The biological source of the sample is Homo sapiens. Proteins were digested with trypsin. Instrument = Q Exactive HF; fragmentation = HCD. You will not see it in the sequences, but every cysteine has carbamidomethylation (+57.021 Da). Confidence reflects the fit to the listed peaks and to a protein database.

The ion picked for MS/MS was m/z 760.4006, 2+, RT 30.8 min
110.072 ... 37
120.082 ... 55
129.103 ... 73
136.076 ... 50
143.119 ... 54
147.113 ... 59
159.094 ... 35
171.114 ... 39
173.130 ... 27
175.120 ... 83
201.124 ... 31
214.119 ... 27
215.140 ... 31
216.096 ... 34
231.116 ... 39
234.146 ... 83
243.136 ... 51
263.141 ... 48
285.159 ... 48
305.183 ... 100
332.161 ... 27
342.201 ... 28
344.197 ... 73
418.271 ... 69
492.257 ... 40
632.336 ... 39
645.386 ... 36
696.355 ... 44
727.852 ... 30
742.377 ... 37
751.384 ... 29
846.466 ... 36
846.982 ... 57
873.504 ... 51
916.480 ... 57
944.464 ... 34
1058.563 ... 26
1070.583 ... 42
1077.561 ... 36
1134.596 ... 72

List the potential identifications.
IGNTGGM(+15.99)LDNILASK, 99%

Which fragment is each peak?
y1-H2O: 129.103
a2: 143.119
y1: 147.113
b2: 171.114
y2: 234.146
b3: 285.159
y3: 305.183
y4: 418.271
y6: 645.386
precursor-H2O++: 751.384
y8: 873.504
y11-CH4SO: 1070.583
y10: 1077.561
y11: 1134.596

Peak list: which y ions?
y1, y2, y3, y4, y6, y8, y10 and y11.

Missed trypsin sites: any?
None present.

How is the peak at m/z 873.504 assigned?
m/z 873.504 is y8: the last 8 residues (LDNILASK), charge 1+.